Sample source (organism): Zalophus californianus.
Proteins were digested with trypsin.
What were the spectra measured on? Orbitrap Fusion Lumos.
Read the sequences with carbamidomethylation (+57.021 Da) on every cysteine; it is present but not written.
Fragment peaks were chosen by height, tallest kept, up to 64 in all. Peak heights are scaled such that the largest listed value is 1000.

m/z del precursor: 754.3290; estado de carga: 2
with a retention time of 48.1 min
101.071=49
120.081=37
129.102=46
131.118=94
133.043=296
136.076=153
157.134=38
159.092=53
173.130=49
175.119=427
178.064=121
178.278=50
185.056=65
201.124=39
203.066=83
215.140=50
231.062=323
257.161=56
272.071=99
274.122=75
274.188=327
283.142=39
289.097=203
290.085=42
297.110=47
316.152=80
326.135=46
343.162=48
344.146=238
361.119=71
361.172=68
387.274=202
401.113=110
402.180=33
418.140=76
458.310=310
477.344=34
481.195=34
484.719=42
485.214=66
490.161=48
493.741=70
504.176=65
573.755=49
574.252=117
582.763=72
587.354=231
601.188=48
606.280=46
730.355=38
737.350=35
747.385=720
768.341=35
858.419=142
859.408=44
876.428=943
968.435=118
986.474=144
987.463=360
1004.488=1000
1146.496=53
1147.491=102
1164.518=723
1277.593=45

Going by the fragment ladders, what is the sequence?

For the precursor at m/z 754.3290 in charge state 2+, the neutral mass is 1506.643 Da.

Here is the y series, read from the C-terminus and starting from water plus a proton (19.018):
y1 175.119: +156.101 = R
y2 274.188: +99.069 = V
y3 387.274: +113.086 = L/I
y4 458.310: +71.036 = A
y5 587.354: +129.044 = E
y6 747.385: +160.031 = C(+57.02)
y7 876.428: +129.043 = E
y8 1004.488: +128.060 = Q
y9 1164.518: +160.030 = C(+57.02)
y10 1277.593: +113.075 = L/I
The gap from the last y ion to the whole peptide (MH+) is 230.06, which corresponds to tentatively D + D

In the b series, reading runs from the N-terminus and begins at a proton (1.007):
b2 231.062: +230.055 = tentatively D + D
b3 344.146: +113.084 = L/I
b4 504.176: +160.030 = C(+57.02)

From these steps alone: [230.055 Da]LCQECEALVR. L = Leu or Ile.

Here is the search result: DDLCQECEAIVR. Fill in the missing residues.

The gap of 230.055 is DD, calculated 230.054.
Whole peptide: calculated 1506.644 Da, measured 1506.643.

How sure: very strong, 99%
Explained peaks: [(101.071, "imm Q"), (133.043, "imm C(cam)"), (175.119, "y1"), (203.066, "a2"), (231.062, "b2"), (257.161, "y2-NH3"), (274.122, "int LC"), (274.188, "y2"), (289.097, "int CQ"), (316.152, "a3"), (326.135, "b3-H2O"), (344.146, "b3"), (361.119, "int CEA"), (387.274, "y3"), (402.180, "int LCQ"), (418.140, "int CQE"), (458.310, "y4"), (490.161, "int ECEA"), (493.741, "y8-H2O^2+"), (504.176, "b4"), (573.755, "y9-H2O^2+"), (574.252, "y9-NH3^2+"), (582.763, "y9^2+"), (587.354, "y5"), (730.355, "y6-NH3"), (747.385, "y6"), (858.419, "y7-H2O"), (859.408, "y7-NH3"), (876.428, "y7"), (986.474, "y8-H2O"), (987.463, "y8-NH3"), (1004.488, "y8"), (1147.491, "y9-NH3"), (1164.518, "y9"), (1277.593, "y10")]